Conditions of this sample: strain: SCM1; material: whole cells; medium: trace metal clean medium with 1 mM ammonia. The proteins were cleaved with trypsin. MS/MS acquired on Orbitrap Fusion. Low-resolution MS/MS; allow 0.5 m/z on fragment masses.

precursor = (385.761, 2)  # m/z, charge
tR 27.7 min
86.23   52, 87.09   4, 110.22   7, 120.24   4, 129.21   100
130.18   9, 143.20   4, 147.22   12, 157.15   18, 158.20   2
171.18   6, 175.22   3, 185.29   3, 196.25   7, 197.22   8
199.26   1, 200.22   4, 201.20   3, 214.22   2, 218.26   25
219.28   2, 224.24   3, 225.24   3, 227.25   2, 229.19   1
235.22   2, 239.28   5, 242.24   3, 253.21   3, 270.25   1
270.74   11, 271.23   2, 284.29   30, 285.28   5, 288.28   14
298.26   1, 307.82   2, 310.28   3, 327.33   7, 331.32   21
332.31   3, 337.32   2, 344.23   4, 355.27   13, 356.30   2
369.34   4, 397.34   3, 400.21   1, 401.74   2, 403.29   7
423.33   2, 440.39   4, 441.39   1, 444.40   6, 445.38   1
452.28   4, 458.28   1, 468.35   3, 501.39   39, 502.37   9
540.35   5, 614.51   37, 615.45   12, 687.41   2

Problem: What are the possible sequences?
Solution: GVLGILAK, 0.99

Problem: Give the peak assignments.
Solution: a2 at 129.21; Imm-L/I at 86.23; y5 at 501.39; y6 at 614.51; y2 at 218.26; y3 at 331.32; b2 at 157.15; y6 isotope at 615.45; y1 at 147.22; y5 isotope at 502.37; b4 at 327.33; y4 at 444.40; b5 at 440.39; y2-H2O at 200.22; a3 at 242.24; y4 isotope at 445.38; b5 isotope at 441.39

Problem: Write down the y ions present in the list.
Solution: y1, y2, y3, y4, y5 and y6.

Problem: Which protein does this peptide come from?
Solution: DNA-directed RNA polymerase subunit beta (Nmar_0347, A9A459), residues 882 to 889.

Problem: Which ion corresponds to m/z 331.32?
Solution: m/z 331.32 is assigned as y3, that is, the last 3 residues (LAK), charge 1+.

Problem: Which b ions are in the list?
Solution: b2, b4 and b5.